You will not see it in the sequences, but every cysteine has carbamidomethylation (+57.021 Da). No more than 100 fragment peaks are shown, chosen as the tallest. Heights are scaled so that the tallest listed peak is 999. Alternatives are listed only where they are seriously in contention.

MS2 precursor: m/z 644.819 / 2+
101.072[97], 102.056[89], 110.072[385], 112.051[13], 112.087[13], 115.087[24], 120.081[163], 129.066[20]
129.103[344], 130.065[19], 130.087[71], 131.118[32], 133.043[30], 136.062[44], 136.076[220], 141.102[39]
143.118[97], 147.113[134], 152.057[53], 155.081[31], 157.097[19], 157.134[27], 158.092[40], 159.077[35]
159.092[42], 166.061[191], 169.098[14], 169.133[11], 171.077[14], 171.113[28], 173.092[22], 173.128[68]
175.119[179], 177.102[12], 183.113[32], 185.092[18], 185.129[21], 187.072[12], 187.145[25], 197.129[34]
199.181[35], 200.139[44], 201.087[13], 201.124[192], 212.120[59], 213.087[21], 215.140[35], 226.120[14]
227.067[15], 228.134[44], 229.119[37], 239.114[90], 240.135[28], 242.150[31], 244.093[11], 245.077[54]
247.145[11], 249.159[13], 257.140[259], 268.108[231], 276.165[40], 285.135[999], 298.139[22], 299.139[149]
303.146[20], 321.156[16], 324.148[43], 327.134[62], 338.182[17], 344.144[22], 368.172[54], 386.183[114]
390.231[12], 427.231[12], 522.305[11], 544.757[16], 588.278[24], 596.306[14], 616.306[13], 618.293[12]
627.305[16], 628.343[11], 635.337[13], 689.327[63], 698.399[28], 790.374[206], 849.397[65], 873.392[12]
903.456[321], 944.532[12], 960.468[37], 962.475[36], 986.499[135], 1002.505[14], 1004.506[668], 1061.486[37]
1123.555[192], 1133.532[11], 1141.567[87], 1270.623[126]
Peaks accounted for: 285.135 -> b2, 1004.506 -> y8, 110.072 -> imm H, 903.456 -> y7, 257.140 -> a2, 136.076 -> imm Y, 790.374 -> y6, 1123.555 -> y9-H2O, 175.119 -> y1, 120.081 -> imm F, 299.139 -> int(YY-CO), 986.499 -> y8-H2O, 386.183 -> b3, 239.114 -> int(HT), 1141.567 -> y9, 689.327 -> y5, 327.134 -> int(YY), 368.172 -> b3-H2O, 158.092 -> y1-NH3, 215.140 -> int(TI), 197.129 -> int(TI-H2O), 187.145 -> int(TI-CO), 588.278 -> y4, 338.182 -> y2, 321.156 -> y2-NH3, 112.087 -> imm R-NH3
Suggested sequence: FHTITTSYYR
Confidence in the match: 99%
PTMs: none | Chemical formula: C60H85N15O17 | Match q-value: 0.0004 | Taxon: Mus musculus

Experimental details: Source species: Mus musculus. Experimental condition: strain: NOD; material: pancreatic islets. The proteins were cleaved with trypsin. The spectra were recorded on timsTOF. Charge deconvolution was applied to those fragments whose charge was readable.